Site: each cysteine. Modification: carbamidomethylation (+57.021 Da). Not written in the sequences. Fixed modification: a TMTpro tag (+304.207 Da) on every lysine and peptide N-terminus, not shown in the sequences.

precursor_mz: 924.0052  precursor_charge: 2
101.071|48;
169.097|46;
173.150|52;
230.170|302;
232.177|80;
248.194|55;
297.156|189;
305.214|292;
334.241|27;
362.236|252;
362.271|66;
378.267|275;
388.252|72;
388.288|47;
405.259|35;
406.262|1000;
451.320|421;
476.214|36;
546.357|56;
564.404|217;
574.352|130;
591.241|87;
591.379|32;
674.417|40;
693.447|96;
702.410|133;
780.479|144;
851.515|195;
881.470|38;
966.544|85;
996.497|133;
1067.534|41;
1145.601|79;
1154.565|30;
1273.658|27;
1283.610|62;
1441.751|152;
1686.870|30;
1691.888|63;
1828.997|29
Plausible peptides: unknown
Neutral mass: 1845.996 Da

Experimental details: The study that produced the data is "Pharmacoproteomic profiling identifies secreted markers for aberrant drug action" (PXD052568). The sample under study is from Homo sapiens. Secretome or cell samples prepared by SP3 with trypsin/LysC digestion, TMT or TMTpro labelling, and high-pH reversed-phase fractionation. Nano-LC C18 (50 cm) separation, data-dependent HCD on Q Exactive or Orbitrap Fusion Lumos. Experimental condition: strain: HepaRG. The digestion used trypsin.